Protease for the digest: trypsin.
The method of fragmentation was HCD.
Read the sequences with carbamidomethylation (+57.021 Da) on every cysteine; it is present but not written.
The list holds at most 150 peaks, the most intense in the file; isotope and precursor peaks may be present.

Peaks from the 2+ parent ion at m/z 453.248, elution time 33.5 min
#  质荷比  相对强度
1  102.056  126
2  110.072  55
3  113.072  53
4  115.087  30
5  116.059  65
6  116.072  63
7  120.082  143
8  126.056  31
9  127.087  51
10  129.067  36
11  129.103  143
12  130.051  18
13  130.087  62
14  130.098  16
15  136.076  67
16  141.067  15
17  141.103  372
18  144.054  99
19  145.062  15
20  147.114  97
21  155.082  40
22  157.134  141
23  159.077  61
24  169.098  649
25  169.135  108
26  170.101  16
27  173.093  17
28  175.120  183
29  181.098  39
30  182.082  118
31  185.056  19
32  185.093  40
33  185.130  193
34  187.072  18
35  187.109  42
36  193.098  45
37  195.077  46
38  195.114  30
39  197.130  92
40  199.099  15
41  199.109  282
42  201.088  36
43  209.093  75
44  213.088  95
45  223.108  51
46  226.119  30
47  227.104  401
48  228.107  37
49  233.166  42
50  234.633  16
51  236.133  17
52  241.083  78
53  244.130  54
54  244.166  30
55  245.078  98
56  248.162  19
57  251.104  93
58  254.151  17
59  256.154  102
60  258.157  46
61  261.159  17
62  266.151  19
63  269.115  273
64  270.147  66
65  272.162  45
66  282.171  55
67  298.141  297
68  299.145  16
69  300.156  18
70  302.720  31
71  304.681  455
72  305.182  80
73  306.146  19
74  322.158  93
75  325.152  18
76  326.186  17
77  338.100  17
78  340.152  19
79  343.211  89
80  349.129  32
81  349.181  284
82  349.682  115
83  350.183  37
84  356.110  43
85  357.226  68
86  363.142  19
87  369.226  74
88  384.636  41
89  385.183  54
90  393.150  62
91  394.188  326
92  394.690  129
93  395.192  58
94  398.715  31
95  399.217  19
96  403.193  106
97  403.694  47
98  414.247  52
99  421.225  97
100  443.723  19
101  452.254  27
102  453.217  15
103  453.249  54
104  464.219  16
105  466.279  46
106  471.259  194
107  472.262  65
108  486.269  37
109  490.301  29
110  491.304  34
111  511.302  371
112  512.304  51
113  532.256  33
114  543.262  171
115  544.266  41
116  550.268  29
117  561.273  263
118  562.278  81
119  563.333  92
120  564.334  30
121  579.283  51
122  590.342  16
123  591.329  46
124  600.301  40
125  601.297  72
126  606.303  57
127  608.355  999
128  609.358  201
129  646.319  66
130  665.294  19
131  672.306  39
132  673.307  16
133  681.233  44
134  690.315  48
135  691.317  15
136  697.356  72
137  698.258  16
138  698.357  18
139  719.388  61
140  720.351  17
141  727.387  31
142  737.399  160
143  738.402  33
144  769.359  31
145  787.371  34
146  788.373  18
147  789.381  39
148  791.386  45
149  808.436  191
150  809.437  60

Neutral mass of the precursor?
Multiplying (m/z − 1.00728) by 2 gives a neutral mass of 904.481 Da.

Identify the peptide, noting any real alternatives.
PAEPPAPAR
Match probability: 0.99
Alternatives: none in contention

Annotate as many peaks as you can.
immonium E 102.056
a2 141.103
b2 169.098
b2 isotope 170.101
y1 175.120
y5^2+ 256.154
int. PPA 266.151
a3 270.147
b3 298.141
b3 isotope 299.145
y6^2+ 304.681
y6^2+ isotope 305.182
y3-NH3 326.186
y3 343.211
int. AEPP 395.192
y4 414.247
precursor^2+ 453.249
y5 511.302
y5 isotope 512.304
y6-NH3 591.329
y6 608.355
y6 isotope 609.358
y7-H2O 719.388
y7 737.399
y7 isotope 738.402
y8 808.436
y8 isotope 809.437

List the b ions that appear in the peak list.
b2 and b3.

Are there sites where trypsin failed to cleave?
Missed sites: 0.

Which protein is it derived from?
RING finger protein 223 (RNF223, E7ERA6), residues 167 to 175.